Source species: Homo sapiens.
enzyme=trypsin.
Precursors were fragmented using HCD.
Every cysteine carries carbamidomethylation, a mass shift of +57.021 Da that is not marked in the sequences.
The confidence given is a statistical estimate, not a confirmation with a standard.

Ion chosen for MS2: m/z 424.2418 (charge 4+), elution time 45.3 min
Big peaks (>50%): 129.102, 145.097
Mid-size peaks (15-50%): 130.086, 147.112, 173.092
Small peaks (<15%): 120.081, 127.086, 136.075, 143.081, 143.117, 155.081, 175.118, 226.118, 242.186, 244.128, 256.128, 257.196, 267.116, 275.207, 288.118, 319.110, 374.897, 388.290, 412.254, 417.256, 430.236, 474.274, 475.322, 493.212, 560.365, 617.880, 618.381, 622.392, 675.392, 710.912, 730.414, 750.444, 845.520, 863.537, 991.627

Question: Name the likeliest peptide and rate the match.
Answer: TATADDKKLQFSLKK
Certainty: 99%

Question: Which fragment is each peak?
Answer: 147.112 -> y1+ +K; 275.207 -> y2+ +K; 388.290 -> y3+ +L; 475.322 -> y4+ +S; 622.392 -> y5+ +F; 750.444 -> y6+ +Q; 863.537 -> y7+ +L; 991.627 -> y8+ +K; 560.365 -> y9++ +K; 617.880 -> y10++ +D; 412.254 -> y10+++; 675.392 -> y11++ +D; 710.912 -> y12++ +A; 474.274 -> y12+++; 173.092 -> b2+ +TA; 129.102 -> y1-H2O+; 130.086 -> y1-NH3+; 257.196 -> y2-H2O+; 845.520 -> y7-H2O+; 155.081 -> b2-H2O+; 256.128 -> b3-H2O+; 145.097 -> a2+; 242.186 -> internal KL; 244.128 -> internal DK; 288.118 -> internal TAD; 120.081 -> imm(F); 618.381 -> y10++ M+1

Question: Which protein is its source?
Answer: Transcription factor BTF3 (BTF3, P20290), residues 80 to 94.

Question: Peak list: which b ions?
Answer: b2.